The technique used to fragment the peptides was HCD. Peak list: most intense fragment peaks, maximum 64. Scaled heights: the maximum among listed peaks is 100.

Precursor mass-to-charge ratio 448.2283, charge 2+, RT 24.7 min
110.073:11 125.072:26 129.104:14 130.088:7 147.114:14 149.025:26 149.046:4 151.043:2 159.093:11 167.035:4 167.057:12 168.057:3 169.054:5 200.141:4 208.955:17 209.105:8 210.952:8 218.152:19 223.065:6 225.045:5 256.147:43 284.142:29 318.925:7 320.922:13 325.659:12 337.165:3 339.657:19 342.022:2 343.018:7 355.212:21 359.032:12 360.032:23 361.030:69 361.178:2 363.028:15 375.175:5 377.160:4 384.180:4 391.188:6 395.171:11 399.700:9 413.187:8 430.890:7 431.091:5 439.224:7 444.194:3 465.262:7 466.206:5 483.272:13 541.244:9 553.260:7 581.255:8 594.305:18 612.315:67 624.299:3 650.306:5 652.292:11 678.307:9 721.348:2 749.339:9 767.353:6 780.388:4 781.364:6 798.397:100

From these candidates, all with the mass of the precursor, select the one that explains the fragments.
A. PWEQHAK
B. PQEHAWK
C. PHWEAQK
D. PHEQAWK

Answer: A
Counting the matched b and y ions gives 14 for A, 5 for B, 5 for C and 5 for D.

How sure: 0.99
Peak labels: 110.073 immonium H, 129.104 y1-H2O, 130.088 y1-NH3, 147.114 y1, 159.093 immonium W, 200.141 y2-H2O, 209.105 HA internal, 218.152 y2, 256.147 a2, 284.142 b2, 337.165 QHA internal, 339.657 b5++, 355.212 y3, 375.175 b6++, 391.188 y6-NH3++, 395.171 b3-H2O, 399.700 y6++, 413.187 b3, 439.224 precursor-H2O++, 444.194 WEQ internal, 465.262 y4-H2O, 466.206 EQHA internal, 483.272 y4, 541.244 b4, 581.255 WEQH internal, 594.305 y5-H2O, 612.315 y5, 650.306 a5, 678.307 b5, 721.348 a6, 749.339 b6, 780.388 y6-H2O, 781.364 y6-NH3, 798.397 y6